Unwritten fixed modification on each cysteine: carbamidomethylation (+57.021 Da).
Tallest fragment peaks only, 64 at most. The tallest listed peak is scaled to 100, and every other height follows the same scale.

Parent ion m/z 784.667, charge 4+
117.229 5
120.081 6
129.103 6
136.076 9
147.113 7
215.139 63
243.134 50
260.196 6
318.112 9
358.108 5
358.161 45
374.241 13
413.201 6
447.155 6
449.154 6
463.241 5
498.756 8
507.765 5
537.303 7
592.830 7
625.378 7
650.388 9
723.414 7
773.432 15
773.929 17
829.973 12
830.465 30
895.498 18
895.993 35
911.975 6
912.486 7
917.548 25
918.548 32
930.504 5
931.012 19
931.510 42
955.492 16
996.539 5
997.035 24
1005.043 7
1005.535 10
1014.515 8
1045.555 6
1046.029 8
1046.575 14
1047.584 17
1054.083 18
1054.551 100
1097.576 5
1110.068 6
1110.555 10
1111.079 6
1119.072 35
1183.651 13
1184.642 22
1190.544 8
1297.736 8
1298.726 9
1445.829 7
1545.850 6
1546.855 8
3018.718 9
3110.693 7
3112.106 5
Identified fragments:
129.103  y1-H2O+
136.076  Imm-Y
147.113  y1+
374.241  y3+
413.201  b8-NH3++
463.241  b9-H2O++
498.756  b10-H2O++
507.765  b10++
625.378  b6+
895.498  b17++
895.993  b17++ iso1
911.975  y15++
955.492  y16++
1005.043  y17++
1014.515  b10+
1110.555  b11-NH3+
Candidate sequences:
  RQGLGLCGTALVSYLISLHNNMVYTVQK | probable, 90%
Mods: only the fixed ones
Intensity explained: 17%
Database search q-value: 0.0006
Precursor neutral mass: 3134.639 Da
Residues whose order the peaks leave open: R1-L6, C7-A10, Y14-S17, L18-T25, V26-Q27
Further peaks fit a co-eluting peptide: IEDMAMLTFLHEPAVLYNLK, charge 3, m/z 783.41; its peaks: b2+ 243.134, y2+ 260.196, b3+ 358.161, y4+ 537.303, y5+ 650.388, y8+ 917.548, y10+ 1183.651

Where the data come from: The sample analysed here came from Mus musculus. Experimental condition: material: primary myoblasts; genotype: floxed control (Tnf flox); time: 2 days differentiation; extract: nuclear protein fraction. enzyme=trypsin. The peptide ions were fragmented by HCD; the mass spectrometer was Orbitrap Exploris 480.